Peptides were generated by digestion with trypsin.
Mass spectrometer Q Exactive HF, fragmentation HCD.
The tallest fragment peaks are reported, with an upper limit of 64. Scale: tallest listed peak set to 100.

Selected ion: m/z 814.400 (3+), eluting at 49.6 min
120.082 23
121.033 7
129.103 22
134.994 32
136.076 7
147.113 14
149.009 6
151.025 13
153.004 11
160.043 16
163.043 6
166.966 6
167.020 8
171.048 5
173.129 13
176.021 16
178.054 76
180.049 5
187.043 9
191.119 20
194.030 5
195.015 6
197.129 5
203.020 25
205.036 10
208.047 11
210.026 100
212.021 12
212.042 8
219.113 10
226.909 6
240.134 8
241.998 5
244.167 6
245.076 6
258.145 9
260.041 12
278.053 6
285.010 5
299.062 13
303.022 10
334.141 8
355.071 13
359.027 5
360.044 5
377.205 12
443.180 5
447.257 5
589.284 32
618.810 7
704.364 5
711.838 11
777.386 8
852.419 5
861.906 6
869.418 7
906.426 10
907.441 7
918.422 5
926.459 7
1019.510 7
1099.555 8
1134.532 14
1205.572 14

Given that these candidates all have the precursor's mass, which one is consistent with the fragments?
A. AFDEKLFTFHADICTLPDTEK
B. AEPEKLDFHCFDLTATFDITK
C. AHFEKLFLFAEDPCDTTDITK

Select A (AFDEKLFTFHADICTLPDTEK).

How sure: 0.99
Annotation:
120.082 → imm(F)
129.103 → y1-18
147.113 → y1
191.119 → a2
219.113 → b2
258.145 → y2-18
334.141 → b3
377.205 → y3
443.180 → internal-PDTE
589.284 → y5
618.810 → b10^2+
704.364 → b6
711.838 → b12^2+
861.906 → b15-17^2+
869.418 → y15^2+
906.426 → y8
1019.510 → y9
1099.555 → b9
1134.532 → y10
1205.572 → y11